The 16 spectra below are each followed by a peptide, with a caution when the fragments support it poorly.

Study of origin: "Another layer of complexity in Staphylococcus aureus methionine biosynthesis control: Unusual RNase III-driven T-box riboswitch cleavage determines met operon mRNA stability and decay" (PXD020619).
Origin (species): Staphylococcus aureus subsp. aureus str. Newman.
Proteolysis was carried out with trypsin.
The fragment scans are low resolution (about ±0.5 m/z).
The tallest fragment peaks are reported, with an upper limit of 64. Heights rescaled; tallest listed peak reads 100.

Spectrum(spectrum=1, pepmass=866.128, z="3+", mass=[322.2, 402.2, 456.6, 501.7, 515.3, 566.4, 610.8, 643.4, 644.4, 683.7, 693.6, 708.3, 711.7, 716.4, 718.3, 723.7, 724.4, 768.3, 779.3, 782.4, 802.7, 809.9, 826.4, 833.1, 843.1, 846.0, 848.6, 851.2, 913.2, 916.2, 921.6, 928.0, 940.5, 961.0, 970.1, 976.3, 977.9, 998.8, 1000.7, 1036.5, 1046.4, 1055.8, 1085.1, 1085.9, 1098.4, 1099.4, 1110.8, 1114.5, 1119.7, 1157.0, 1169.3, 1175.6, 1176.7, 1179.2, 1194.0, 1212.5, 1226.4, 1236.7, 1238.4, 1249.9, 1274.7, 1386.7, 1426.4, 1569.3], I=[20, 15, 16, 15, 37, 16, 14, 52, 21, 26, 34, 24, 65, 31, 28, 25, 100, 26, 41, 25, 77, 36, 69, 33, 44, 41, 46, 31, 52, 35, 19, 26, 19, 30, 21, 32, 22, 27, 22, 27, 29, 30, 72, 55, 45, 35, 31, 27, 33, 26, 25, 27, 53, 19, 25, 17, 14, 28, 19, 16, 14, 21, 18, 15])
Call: IFVEETQVTQPIINDLIQIC[+57.0215]GR[+10.0083] [0.40]; IFVEETQVTQPIINDLIQLC[+57.0215]GR[+10.0083] [0.40]
The sequence fits with Ile and with Leu.
Neutral mass: 2595.362 Da
Fragment ions under the best match:
| m/z | ion |
|---|---|
| 322.2 | y5++ |
| 402.2 | y3 |
| 515.3 | y4 |
| 643.4 | y5 |
| 644.4 | y5 isotope |
| 693.6 | b12++ |
| 711.7 | y12++ |
| 826.4 | y14++ |
| 977.9 | b17++ |
| 1098.4 | b19++ or y9 |
| 1175.6 | b10 |

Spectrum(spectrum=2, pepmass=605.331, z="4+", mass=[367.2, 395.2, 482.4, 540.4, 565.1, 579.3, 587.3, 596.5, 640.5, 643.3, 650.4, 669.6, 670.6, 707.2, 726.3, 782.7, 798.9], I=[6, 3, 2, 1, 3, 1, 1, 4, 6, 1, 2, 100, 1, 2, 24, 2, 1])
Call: unidentified
Neutral mass: 2417.295 Da

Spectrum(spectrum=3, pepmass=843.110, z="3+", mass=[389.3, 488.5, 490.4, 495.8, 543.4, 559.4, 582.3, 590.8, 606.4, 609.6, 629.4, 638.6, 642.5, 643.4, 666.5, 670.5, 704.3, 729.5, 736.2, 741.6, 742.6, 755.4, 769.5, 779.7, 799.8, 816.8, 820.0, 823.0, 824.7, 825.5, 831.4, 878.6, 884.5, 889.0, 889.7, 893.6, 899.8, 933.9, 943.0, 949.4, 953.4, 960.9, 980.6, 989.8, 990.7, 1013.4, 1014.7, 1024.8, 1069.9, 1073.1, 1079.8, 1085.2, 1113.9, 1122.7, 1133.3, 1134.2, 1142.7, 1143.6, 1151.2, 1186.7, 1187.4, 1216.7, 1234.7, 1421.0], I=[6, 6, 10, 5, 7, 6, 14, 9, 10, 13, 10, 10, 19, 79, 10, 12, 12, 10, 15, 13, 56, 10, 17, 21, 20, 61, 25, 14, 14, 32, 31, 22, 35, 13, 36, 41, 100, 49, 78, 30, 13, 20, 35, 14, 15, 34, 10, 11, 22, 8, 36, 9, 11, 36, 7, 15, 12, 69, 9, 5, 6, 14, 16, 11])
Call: DLSDK[+8.0142]VIVTNSIDETFVPYVEK[+8.0142] [0.99]
Chemical formula: C101[13C]12H179N21[15N]4O39
Backbone bonds with an ion: 13 of 21
From protein: Pyruvate kinase (pyk, Q99TG5)
Residues: 504-525
Neutral mass: 2526.308 Da
Fragment ions:
| m/z | ion |
|---|---|
| 490.4 | b9++ |
| 495.8 | y8++ |
| 590.8 | b11++ |
| 638.6 | b12-H2O++ or a6 |
| 643.4 | y5 |
| 666.5 | b6 |
| 742.6 | y6 |
| 769.5 | b14++ |
| 779.7 | b7 |
| 820.0 | b15++ |
| 825.5 | y14++ |
| 878.6 | b8 |
| 889.7 | y7 |
| 893.6 | b16++ |
| 943.0 | b17++ |
| 990.7 | y8 |
| 1073.1 | b19++ |
| 1113.9 | b20-H2O++ |
| 1122.7 | b20++ |
| 1187.4 | b21++ |
| 1216.7 | y10-H2O |
| 1234.7 | y10 |

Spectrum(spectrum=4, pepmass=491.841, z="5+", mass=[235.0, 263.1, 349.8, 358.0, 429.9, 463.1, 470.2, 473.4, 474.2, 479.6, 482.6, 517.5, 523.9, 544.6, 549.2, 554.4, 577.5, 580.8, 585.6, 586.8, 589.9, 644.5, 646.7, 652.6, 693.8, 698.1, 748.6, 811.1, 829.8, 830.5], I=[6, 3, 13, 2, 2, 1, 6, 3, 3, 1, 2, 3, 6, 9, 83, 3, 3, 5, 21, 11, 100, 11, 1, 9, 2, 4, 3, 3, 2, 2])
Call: VYTHFEEYVTDHVHPMTALR[+10.0083] [0.90]
Chemical formula: C105[13C]6H161N25[15N]4O32S
Backbone bonds with an ion: 7 of 19
From protein: Citrate synthase (citZ, A0A0H3K8Z0)
Residues: 77-96
Neutral mass: 2454.169 Da
Fragment ions:
| m/z | ion |
|---|---|
| 235.0 | a2 |
| 263.1 | b2 |
| 349.8 | y6++ |
| 429.9 | y11+++ |
| 470.2 | y4 |
| 517.5 | y13+++ |
| 585.6 | y10-NH3++ |
| 644.5 | y11++ |
| 652.6 | y16+++ |
| 811.1 | b13++ |

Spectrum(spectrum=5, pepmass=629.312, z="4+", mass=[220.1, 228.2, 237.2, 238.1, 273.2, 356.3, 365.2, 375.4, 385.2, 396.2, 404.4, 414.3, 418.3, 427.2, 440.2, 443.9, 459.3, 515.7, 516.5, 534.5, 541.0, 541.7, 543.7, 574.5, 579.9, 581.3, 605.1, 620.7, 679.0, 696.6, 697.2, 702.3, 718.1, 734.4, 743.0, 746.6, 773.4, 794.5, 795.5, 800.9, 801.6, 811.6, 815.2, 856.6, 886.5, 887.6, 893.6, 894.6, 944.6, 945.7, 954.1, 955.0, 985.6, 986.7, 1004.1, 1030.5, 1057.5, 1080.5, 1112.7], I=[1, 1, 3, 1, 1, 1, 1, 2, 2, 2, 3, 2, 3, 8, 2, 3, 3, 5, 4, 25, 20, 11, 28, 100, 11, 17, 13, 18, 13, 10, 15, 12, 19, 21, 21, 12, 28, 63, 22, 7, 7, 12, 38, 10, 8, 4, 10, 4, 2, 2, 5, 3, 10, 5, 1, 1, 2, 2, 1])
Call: R[+10.0083]TQIVADVHQFEGHIAC[+57.0215]DANSK[+8.0142] [0.99]
Chemical formula: C93[13C]12H166N28[15N]6O35S
Backbone bonds with an ion: 11 of 21
From protein: Uncharacterized protein (NWMN_1612, A0A0H3K914)
Residues: 86-107
Neutral mass: 2513.219 Da
Fragment ions:
| m/z | ion |
|---|---|
| 427.2 | y4 |
| 443.9 | y8++ |
| 515.7 | b9++ |
| 541.0 | y10++ |
| 543.7 | b14+++ |
| 574.5 | y15+++ |
| 579.9 | b10++ |
| 605.1 | b16+++ or y11++ |
| 679.0 | y12++ |
| 702.3 | y6 |
| 718.1 | b12++ |
| 743.0 | y13++ |
| 746.6 | b13++ |
| 773.4 | y7 |
| 794.5 | b7 |
| 795.5 | b7 isotope |
| 811.6 | y14++ |
| 815.2 | b14++ |
| 886.5 | y8 |
| 887.6 | y8 isotope |
| 893.6 | b8 |
| 894.6 | b8 isotope |
| 954.1 | y17++ |

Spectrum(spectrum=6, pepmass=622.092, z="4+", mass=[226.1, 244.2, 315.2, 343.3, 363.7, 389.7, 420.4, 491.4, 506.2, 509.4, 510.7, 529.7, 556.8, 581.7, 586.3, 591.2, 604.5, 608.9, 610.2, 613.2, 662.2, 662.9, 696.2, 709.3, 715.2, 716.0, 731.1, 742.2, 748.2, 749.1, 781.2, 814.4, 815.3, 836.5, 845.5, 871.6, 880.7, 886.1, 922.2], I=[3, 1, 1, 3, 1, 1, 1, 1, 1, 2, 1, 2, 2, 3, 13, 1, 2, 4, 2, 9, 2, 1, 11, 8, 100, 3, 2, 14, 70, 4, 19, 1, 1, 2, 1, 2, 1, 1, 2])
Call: GSVVGTTLVAETVK[+8.0142]DLEGK[+8.0142]DLSDK[+8.0142] [0.90]
Chemical formula: C87[13C]18H181N21[15N]6O40
Backbone bonds with an ion: 3 of 23
From protein: Pyruvate kinase (pyk, Q99TG5)
Residues: 485-508
Neutral mass: 2484.339 Da
Fragment ions:
| m/z | ion |
|---|---|
| 226.1 | b3-H2O |
| 343.3 | b4 |
| 696.2 | y19+++ |
| 709.3 | y20-H2O+++ |
| 715.2 | y20+++ or b8 |
| 742.2 | y21-H2O+++ |
| 748.2 | y21+++ |
| 781.2 | y22+++ or b16-H2O++ |

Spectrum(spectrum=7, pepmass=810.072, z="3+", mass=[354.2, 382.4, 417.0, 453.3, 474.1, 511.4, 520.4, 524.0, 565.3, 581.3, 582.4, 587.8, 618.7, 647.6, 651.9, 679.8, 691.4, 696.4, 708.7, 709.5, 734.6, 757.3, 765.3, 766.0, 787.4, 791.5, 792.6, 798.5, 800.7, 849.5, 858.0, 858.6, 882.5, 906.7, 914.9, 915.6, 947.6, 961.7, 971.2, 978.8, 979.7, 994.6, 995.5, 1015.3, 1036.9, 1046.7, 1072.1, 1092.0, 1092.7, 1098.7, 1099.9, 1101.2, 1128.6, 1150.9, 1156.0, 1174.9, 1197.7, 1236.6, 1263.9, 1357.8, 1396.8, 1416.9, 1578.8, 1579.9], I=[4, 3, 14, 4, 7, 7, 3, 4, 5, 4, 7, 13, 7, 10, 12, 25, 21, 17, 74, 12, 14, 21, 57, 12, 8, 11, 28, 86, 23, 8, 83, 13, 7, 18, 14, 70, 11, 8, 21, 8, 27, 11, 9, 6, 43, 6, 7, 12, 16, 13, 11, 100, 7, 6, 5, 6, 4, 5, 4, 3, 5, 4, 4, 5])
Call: QVENQDGQINQQVDNAK[+8.0142]ENIK[+8.0142] [0.99]
Chemical formula: C86[13C]12H162N28[15N]4O39
Backbone bonds with an ion: 15 of 20
From protein: Uncharacterized protein (NWMN_2332, A0A0H3KAC7)
Residues: 111-131
Neutral mass: 2427.194 Da
Fragment ions:
| m/z | ion |
|---|---|
| 382.4 | y3 |
| 417.0 | y7++ |
| 453.3 | b4-H2O |
| 511.4 | y4 |
| 524.0 | y9++ |
| 581.3 | b5-H2O |
| 587.8 | y10++ |
| 647.6 | y5 or y17-H2O+++ |
| 651.9 | y11++ |
| 696.4 | b6-H2O |
| 708.7 | y12++ |
| 734.6 | y19+++ |
| 765.3 | y13++ |
| 798.5 | b14++ |
| 858.0 | y15++ |
| 906.7 | y16-H2O++ |
| 915.6 | y16++ |
| 947.6 | y8 |
| 979.7 | y17++ |
| 1036.9 | y18++ |
| 1046.7 | y9 |
| 1072.1 | b19-H2O++ |
| 1101.2 | y19++ |
| 1128.6 | b20-H2O++ |
| 1150.9 | y20++ |
| 1236.6 | b11-H2O |
| 1416.9 | y12 |
| 1578.8 | b14-H2O |

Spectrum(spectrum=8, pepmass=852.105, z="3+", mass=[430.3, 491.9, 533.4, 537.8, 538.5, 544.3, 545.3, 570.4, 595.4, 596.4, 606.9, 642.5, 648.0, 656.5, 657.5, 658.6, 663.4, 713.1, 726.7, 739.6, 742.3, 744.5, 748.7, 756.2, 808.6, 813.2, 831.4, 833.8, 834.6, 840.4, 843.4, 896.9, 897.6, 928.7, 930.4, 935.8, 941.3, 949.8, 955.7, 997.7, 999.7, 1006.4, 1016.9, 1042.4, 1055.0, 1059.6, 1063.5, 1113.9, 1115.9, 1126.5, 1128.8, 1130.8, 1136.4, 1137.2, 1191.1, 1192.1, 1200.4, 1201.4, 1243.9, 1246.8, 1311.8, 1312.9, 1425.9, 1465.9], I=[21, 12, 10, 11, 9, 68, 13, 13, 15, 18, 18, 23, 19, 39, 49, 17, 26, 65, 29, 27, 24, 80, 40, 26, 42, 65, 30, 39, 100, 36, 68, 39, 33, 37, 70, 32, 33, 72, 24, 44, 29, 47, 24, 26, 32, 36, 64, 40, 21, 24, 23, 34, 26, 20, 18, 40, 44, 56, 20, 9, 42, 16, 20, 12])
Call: FVEAQHSENLGVIAESVSLNFQK[+8.0142] [0.99]
Chemical formula: C107[13C]6H176N28[15N]2O37
Backbone bonds with an ion: 12 of 22
Neutral mass: 2553.293 Da
Fragment ions:
| m/z | ion |
|---|---|
| 430.3 | y3 |
| 544.3 | y4 |
| 545.3 | y4 isotope |
| 606.9 | b11++ |
| 656.5 | b12++ |
| 657.5 | y5 |
| 658.6 | y5 isotope |
| 713.1 | b13++ |
| 739.6 | b14-H2O++ |
| 744.5 | y6 |
| 748.7 | b14++ |
| 813.2 | b15++ |
| 843.4 | y7 |
| 930.4 | y8 |
| 949.8 | b18++ |
| 1006.4 | b19++ |
| 1042.4 | b9 |
| 1055.0 | y19++ |
| 1059.6 | y9 |
| 1063.5 | b20++ |
| 1130.8 | y10 |
| 1243.9 | y11 |
| 1311.8 | b12 |
| 1312.9 | b12 isotope |

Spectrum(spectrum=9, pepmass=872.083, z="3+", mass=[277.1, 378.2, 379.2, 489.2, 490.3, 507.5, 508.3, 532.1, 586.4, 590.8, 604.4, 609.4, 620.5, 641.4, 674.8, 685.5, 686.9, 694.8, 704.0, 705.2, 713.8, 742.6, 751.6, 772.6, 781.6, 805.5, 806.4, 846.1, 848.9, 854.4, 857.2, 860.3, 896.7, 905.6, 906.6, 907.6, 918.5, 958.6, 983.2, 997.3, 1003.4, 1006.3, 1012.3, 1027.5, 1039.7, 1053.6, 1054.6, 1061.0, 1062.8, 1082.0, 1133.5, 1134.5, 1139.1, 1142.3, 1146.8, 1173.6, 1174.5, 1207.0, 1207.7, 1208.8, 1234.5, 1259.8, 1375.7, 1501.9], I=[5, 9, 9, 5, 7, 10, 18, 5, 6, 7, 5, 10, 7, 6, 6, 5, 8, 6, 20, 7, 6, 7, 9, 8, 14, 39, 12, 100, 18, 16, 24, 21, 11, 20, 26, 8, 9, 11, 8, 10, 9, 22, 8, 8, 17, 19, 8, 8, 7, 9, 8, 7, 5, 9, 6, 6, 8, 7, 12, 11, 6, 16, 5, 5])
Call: GATC[+57.0215]TISNIGSAGGQWFTPVINHPE [0.90]
Chemical formula: C114H172N32O37S
Backbone bonds with an ion: 7 of 24
Neutral mass: 2613.227 Da
Termini: one end was not made by the enzyme
Fragment ions:
| m/z | ion |
|---|---|
| 586.4 | b6-H2O |
| 604.4 | b6 |
| 609.4 | y5 |
| 620.5 | y10++ |
| 704.0 | y12-H2O++ |
| 772.6 | b16-H2O++ |
| 781.6 | b16++ |
| 805.5 | y7 or b8 |
| 846.1 | b17-H2O++ |
| 848.9 | y16++ |
| 896.7 | b18-H2O++ or y17-H2O++ |
| 905.6 | b18++ or y17++ |
| 906.6 | y8 |
| 907.6 | y8 isotope |
| 918.5 | b9 |
| 958.6 | b10-NH3 |
| 997.3 | y19-H2O++ |
| 1003.4 | b20++ |
| 1006.3 | y19++ |
| 1053.6 | y9 |
| 1054.6 | y9 isotope |
| 1062.8 | y20++ |
| 1173.6 | b13-NH3 |
| 1375.7 | b15 |

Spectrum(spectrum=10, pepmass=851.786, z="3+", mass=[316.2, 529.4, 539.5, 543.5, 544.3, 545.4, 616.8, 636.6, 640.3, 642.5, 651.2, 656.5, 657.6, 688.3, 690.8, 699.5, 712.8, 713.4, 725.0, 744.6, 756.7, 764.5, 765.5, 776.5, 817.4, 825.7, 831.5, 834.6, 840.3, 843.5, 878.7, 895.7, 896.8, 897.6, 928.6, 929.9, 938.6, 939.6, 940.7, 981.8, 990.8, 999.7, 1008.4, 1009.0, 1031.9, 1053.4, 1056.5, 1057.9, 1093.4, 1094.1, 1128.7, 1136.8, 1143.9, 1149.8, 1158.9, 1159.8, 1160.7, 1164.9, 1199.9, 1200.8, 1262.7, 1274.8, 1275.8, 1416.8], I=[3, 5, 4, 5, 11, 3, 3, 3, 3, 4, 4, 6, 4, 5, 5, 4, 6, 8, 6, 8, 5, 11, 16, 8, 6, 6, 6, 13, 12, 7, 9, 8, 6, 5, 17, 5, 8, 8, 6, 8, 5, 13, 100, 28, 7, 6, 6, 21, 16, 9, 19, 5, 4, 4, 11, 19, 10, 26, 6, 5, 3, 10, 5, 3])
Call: ILAAAVPLLDDFDIELTEAHHNK[+8.0142] [0.80]
Neutral mass: 2552.336 Da
Fragment ions:
| m/z | ion |
|---|---|
| 539.5 | b6 |
| 834.6 | a9 |
| 1008.4 | y17++ |
| 1057.9 | y18++ |
| 1093.4 | y19++ |
| 1128.7 | y20++ |

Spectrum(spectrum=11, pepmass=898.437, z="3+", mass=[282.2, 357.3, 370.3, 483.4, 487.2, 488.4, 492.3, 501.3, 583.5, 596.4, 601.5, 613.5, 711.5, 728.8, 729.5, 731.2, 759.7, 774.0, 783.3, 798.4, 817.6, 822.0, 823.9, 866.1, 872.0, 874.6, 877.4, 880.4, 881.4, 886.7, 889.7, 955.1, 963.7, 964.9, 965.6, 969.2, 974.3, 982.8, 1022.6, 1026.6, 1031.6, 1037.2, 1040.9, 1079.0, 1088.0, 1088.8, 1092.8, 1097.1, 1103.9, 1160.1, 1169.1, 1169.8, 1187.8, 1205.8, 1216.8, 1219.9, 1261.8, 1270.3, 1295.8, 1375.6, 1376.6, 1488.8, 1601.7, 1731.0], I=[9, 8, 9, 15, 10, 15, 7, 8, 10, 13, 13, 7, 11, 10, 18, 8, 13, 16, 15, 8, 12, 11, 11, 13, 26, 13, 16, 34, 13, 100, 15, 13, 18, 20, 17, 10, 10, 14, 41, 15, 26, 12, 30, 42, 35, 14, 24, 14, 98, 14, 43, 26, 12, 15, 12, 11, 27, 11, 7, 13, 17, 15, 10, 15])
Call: ESNGLIDSVTDDEILEAYQLMTTK[+8.0142] [0.90]
Chemical formula: C108[13C]6H185N25[15N]2O45S
Backbone bonds with an ion: 11 of 23
From protein: Threonine synthase (thrC, A0A0H3KG89)
Residues: 258-281
Neutral mass: 2692.289 Da
Fragment ions:
| m/z | ion |
|---|---|
| 357.3 | y3 |
| 370.3 | b4-H2O |
| 483.4 | b5-H2O |
| 488.4 | y4 |
| 501.3 | b5 |
| 583.5 | y5-H2O |
| 596.4 | b6-H2O |
| 601.5 | y5 |
| 711.5 | b7-H2O or y6-H2O |
| 729.5 | y6 |
| 866.1 | b16++ |
| 874.6 | y7-H2O |
| 963.7 | y8 |
| 974.3 | b18-H2O++ or y17-H2O++ |
| 1031.6 | y18-H2O++ |
| 1040.9 | y18++ |
| 1097.1 | y19++ |
| 1103.9 | b20++ |
| 1169.1 | b21++ |
| 1187.8 | y10-H2O |
| 1205.8 | y10 |
| 1219.9 | b22++ |
| 1270.3 | b23++ |
| 1375.6 | b13 |
| 1488.8 | b14 |
| 1731.0 | b16 |

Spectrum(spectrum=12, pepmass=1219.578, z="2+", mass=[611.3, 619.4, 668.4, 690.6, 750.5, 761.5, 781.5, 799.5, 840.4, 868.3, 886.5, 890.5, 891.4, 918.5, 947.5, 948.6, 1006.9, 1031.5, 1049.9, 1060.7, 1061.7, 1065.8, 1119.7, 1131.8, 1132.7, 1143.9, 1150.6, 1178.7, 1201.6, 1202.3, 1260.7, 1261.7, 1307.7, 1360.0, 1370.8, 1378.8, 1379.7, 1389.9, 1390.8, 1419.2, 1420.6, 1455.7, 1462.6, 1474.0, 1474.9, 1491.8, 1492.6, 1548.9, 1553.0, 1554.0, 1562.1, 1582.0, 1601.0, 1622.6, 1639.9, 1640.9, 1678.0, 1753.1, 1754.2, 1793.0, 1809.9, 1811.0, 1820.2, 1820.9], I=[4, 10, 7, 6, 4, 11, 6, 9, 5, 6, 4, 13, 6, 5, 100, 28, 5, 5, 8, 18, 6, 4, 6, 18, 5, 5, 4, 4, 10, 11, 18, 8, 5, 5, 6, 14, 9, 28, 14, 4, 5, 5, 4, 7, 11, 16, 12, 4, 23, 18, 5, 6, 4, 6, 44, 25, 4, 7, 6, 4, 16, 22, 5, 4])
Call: EAADELGLSYEEAIGEAAFYGPK[+8.0142] [0.99]
Chemical formula: C103[13C]6H160N22[15N]2O39
Backbone bonds with an ion: 14 of 22
From protein: Threonine--tRNA ligase (thrS, A6QHL6)
Residues: 449-471
Neutral mass: 2437.141 Da
Fragment ions:
| m/z | ion |
|---|---|
| 611.3 | b6-H2O |
| 619.4 | y5 |
| 668.4 | b7-H2O |
| 690.6 | y6 |
| 761.5 | y7 |
| 781.5 | b8-H2O |
| 799.5 | b8 |
| 886.5 | b9 |
| 890.5 | y8 |
| 891.4 | y8 isotope |
| 947.5 | y9 |
| 948.6 | y9 isotope |
| 1031.5 | b10-H2O |
| 1060.7 | y10 |
| 1061.7 | y10 isotope |
| 1119.7 | y21++ |
| 1131.8 | y11 |
| 1132.7 | y11 isotope |
| 1150.6 | a11 |
| 1178.7 | b11 |
| 1260.7 | y12 |
| 1261.7 | y12 isotope |
| 1307.7 | b12 |
| 1378.8 | b13 |
| 1379.7 | b13 isotope |
| 1389.9 | y13 |
| 1390.8 | y13 isotope |
| 1491.8 | b14 |
| 1492.6 | b14 isotope |
| 1548.9 | b15 |
| 1553.0 | y14 |
| 1554.0 | y14 isotope |
| 1639.9 | y15 |
| 1640.9 | y15 isotope |
| 1753.1 | y16 |
| 1754.2 | y16 isotope |
| 1793.0 | y17-NH3 |
| 1809.9 | y17 |

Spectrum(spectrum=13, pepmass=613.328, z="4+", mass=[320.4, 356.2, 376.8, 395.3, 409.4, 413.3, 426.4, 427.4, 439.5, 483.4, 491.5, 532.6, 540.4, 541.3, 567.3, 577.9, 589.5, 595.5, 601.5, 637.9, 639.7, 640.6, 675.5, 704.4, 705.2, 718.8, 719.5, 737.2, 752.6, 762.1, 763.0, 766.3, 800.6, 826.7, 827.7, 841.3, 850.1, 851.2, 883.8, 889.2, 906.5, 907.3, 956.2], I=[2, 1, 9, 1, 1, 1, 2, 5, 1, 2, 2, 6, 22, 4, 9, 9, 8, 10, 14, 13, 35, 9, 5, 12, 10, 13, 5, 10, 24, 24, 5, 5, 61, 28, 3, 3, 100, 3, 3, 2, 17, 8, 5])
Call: NK[+8.0142]VTYTPHVDTGDYVIVINASK[+8.0142] [0.90]
Chemical formula: C97[13C]12H172N24[15N]4O35
Backbone bonds with an ion: 7 of 21
From protein: Large ribosomal subunit protein uL13 (rplM, A6QJ60)
Residues: 41-62
Neutral mass: 2449.283 Da
Fragment ions:
| m/z | ion |
|---|---|
| 376.8 | y7++ |
| 426.4 | y8++ |
| 427.4 | y4 |
| 540.4 | y5 |
| 541.3 | y5 isotope |
| 567.3 | b15+++ |
| 637.9 | b17+++ |
| 639.7 | y6 |
| 640.6 | y6 isotope |
| 718.8 | b13++ |
| 737.2 | b20+++ |
| 752.6 | y7 |
| 800.6 | b14++ |
| 850.1 | b15++ |
| 906.5 | b16++ |
| 956.2 | b17++ |

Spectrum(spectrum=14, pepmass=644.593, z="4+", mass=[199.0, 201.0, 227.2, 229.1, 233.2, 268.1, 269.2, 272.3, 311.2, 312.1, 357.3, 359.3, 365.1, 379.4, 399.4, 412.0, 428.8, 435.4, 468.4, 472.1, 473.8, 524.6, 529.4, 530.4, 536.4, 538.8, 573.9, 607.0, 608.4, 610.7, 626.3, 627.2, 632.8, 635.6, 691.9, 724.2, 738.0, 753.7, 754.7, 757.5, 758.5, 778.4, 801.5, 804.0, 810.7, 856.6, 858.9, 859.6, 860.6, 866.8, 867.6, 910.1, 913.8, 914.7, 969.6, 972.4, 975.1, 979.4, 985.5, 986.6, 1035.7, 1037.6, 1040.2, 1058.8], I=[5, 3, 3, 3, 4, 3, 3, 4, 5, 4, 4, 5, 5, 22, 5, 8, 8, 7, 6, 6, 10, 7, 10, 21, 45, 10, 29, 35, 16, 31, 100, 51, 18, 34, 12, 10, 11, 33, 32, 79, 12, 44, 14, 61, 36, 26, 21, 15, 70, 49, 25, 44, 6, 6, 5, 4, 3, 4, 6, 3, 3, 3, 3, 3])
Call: EVHHVAC[+57.0215]LLAYGANAIVPYLAQR[+10.0083] [0.90]
Chemical formula: C110[13C]6H181N29[15N]4O31S
Backbone bonds with an ion: 7 of 22
From protein: Glutamate synthase, large subunit (gltB, A0A0H3KEH4)
Residues: 654-676
Neutral mass: 2574.343 Da
Fragment ions:
| m/z | ion |
|---|---|
| 201.0 | a2 |
| 229.1 | b2 |
| 379.4 | y6++ |
| 428.8 | y7++ |
| 473.8 | b8++ |
| 530.4 | b9++ |
| 536.4 | b15+++ |
| 607.0 | b17+++ |
| 757.5 | y6 |
| 758.5 | y6 isotope |
| 804.0 | b15++ |
| 856.6 | y7 |
| 860.6 | b16++ |
| 910.1 | b17++ |
| 969.6 | y8 |
| 1040.2 | b19++ |

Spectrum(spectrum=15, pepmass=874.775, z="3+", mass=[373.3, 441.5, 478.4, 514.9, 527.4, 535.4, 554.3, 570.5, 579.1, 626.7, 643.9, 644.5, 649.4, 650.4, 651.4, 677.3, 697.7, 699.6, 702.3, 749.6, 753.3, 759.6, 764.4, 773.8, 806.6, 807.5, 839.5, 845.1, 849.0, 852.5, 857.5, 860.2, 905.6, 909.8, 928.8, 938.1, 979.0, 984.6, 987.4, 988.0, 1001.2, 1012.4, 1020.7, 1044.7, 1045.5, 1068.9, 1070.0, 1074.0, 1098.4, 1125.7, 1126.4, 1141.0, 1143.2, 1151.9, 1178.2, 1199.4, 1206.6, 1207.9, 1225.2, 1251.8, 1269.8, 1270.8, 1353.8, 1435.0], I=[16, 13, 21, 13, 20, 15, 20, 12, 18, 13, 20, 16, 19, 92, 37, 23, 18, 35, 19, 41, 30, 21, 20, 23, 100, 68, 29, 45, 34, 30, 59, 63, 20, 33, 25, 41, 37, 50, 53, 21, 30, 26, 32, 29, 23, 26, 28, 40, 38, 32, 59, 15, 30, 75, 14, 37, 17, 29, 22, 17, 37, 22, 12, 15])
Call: TELKNDQDVLIFGEDVGVN[+0.9840]GGVFR [0.85]
Chemical formula: C115H180N30O40
Backbone bonds with an ion: 10 of 23
Neutral mass: 2621.303 Da
Fragment ions:
| m/z | ion |
|---|---|
| 478.4 | y4 |
| 535.4 | y5 |
| 579.1 | b10++ |
| 650.4 | y6 |
| 651.4 | y6 isotope |
| 677.3 | y13++ |
| 749.6 | y7 |
| 806.6 | y8 |
| 905.6 | y9 |
| 928.8 | b17-H2O++ |
| 987.4 | b18++ |
| 1020.7 | y10 |
| 1044.7 | b19++ |
| 1206.6 | y12 |
| 1251.8 | b11-H2O |
| 1269.8 | b11 |
| 1270.8 | b11 isotope |
| 1353.8 | y13 |

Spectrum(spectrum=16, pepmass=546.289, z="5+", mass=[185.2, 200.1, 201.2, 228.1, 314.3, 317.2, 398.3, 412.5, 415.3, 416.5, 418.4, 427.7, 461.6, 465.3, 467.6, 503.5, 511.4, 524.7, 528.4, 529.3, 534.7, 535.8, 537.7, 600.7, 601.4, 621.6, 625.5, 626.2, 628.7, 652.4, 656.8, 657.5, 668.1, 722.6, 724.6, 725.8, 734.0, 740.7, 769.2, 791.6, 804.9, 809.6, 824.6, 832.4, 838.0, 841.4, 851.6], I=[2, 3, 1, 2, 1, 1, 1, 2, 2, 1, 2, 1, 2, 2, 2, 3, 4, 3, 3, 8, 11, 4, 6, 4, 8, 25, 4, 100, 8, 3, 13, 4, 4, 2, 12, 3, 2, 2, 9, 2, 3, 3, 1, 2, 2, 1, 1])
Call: NIVAHHEAGHTIIGMVLDEAEVVHK[+8.0142] [0.70]
Neutral mass: 2726.409 Da
Fragment ions:
| m/z | ion |
|---|---|
| 200.1 | a2 |
| 228.1 | b2 |
| 601.4 | y5-H2O |
| 668.1 | y12++ |
| 724.6 | y13++ |